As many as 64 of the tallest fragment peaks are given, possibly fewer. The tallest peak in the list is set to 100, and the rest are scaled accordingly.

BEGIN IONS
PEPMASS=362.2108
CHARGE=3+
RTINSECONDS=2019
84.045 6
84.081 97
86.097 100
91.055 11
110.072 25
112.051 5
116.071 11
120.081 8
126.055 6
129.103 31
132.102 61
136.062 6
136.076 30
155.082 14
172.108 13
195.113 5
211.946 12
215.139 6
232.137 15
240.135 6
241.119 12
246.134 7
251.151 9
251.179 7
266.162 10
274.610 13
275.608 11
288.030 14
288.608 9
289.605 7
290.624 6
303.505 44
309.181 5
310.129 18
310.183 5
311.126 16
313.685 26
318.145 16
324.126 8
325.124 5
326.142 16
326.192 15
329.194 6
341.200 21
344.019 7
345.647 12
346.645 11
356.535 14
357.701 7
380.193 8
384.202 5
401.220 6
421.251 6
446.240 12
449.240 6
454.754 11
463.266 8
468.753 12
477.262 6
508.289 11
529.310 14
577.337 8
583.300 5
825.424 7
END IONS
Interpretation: KEIHKPGYL (firm, 99%)
Modifications: none | Elemental formula: C51H81N13O13 | Calculated monoisotopic mass: 1083.6077 Da | Source protein: Radixin (RDX, P35241) | Position in protein: 139-147 | Neutral mass: 1083.611 Da
Ions assigned: {"immonium E-H2O": 84.045, "immonium K-NH3": 84.081, "immonium L/I": 86.097, "immonium H": 110.072, "y1": 132.102, "immonium Y": 136.076, "b2-H2O": 240.135, "b2-NH3": 241.119, "b4-NH3++": 246.134, "b5-NH3++": 310.183, "internal PGY": 318.145, "precursor-NH3+++": 356.535, "y6++": 357.701, "internal EIH": 380.193, "internal KPGY": 446.240, "y4": 449.240, "b8-NH3++": 468.753, "b8++": 477.262, "b4": 508.289, "y5": 577.337}

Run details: The sample originates from Homo sapiens. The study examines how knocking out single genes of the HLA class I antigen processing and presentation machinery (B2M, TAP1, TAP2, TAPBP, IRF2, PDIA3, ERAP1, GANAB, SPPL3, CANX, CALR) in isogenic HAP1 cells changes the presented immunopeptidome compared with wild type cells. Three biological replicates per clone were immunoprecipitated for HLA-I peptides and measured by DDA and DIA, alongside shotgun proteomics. Experimental condition: strain: HAP1; material: cultured cells; extract: HLA class I immunopeptides (W6/32 immunoprecipitation). Peptides analyzed as is, no protease digest. Peptides were fragmented with HCD and the spectra were recorded on Q Exactive HF.